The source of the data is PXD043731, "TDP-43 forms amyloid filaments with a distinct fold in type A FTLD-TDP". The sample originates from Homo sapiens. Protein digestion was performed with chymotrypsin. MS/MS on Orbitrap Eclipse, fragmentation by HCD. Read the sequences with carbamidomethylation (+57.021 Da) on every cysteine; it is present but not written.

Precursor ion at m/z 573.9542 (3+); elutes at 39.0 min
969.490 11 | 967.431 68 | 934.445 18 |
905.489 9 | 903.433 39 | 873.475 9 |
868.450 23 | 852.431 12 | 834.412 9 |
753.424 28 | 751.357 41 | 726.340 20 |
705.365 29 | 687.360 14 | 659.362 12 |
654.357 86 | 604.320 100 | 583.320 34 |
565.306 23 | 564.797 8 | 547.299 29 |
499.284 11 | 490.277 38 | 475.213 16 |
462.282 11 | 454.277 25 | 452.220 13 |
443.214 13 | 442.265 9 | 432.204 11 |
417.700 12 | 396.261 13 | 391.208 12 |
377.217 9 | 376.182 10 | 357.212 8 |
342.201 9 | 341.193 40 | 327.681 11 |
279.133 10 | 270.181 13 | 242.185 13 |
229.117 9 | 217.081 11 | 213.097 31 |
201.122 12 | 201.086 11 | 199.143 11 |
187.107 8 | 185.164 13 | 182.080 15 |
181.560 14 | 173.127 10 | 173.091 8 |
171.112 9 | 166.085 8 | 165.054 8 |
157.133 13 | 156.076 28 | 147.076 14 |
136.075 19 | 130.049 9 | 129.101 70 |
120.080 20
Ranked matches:
1. RFSVGGM[Oxidation]TDVAEIKGH, secure
Mods: oxidation on M7
Chemical formula: C73H118N22O24S
Calculated monoisotopic mass: 1718.8410 Da
Precursor error: -0.1 ppm
Neutral mass: 1718.841 Da
Cleavage: one end was not made by the enzyme
Residues the ladder does not order: R1-S3
Fragment annotation: [(156.076, "y1"), (213.097, "y2"), (341.193, "y3"), (454.277, "y4"), (583.320, "y5"), (654.357, "y6"), (327.681, "y6++"), (753.424, "y7"), (377.217, "y7++"), (868.450, "y8"), (969.490, "y9"), (391.208, "b3"), (490.277, "b4"), (547.299, "b5"), (604.320, "b6"), (751.357, "b7"), (376.182, "b7++"), (967.431, "b9"), (565.306, "y5-H2O"), (687.360, "b7-CH4SO"), (417.700, "b8-H2O++"), (903.433, "b9-CH4SO"), (475.213, "b9-H2O++"), (462.282, "a4"), (171.112, "internal VA"), (173.091, "internal AE-CO"), (187.107, "internal SV"), (201.086, "internal AE"), (217.081, "internal TD"), (242.185, "internal IK"), (442.265, "internal AEIK"), (120.080, "Imm-F")]